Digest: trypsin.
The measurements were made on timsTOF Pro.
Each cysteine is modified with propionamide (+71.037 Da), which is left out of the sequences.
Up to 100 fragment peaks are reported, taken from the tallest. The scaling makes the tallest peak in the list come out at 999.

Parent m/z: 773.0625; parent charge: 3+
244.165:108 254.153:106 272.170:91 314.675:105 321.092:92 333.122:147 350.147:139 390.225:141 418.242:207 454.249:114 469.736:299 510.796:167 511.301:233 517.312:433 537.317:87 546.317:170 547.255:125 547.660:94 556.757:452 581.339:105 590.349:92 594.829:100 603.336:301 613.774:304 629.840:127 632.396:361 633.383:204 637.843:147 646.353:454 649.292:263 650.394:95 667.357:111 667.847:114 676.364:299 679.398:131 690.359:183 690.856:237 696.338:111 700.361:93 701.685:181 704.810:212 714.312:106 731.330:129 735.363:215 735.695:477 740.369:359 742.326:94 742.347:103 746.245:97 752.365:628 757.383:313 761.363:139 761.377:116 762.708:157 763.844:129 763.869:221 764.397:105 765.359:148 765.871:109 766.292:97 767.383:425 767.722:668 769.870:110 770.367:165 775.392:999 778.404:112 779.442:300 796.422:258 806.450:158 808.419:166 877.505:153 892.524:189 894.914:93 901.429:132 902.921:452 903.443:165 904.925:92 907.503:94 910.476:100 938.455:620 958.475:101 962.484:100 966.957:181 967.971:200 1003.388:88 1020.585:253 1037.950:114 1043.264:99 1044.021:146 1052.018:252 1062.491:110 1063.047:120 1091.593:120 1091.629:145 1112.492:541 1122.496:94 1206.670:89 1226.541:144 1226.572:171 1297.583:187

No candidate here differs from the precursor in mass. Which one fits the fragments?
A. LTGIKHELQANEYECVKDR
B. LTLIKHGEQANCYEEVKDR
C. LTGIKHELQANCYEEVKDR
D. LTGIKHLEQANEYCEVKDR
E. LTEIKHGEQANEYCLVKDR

Answer: C
The b and y ions that match come to 22 for A, 20 for B, 26 for C, 20 for D and 7 for E.

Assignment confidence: very high
Assigned peaks: 418.242 [y3] | 517.312 [y4] | 646.353 [y5] | 775.392 [y6] | 938.455 [y7] | 469.736 [y7 2+] | 1112.492 [y8] | 556.757 [y8 2+] | 1226.541 [y9] | 613.774 [y9 2+] | 1297.583 [y10] | 649.292 [y10 2+] | 769.870 [y12 2+] | 902.921 [y14 2+] | 966.957 [y15 2+] | 1052.018 [y17 2+] | 701.685 [y17 3+] | 735.363 [y18 3+] | 650.394 [b6] | 779.442 [b7] | 390.225 [b7 2+] | 892.524 [b8] | 1020.585 [b9] | 510.796 [b9 2+] | 1091.629 [b10] | 546.317 [b10 2+] | 603.336 [b11 2+] | 690.359 [b12 2+] | 314.675 [y5-H2O 2+] | 757.383 [y6-H2O] | 704.810 [y11-NH3 2+] | 761.363 [y12-NH3 2+] | 254.153 [b3-H2O] | 632.396 [b6-H2O] | 633.383 [b6-NH3] | 537.317 [b10-H2O 2+] | 594.829 [b11-NH3 2+] | 244.165 [a3] | 767.383 [prec-NH3 3+] | 690.856 [b12 2+ isotope] | 735.695 [y18 3+ isotope] | 767.722 [prec-NH3 3+ isotope] | 770.367 [y12 2+ isotope]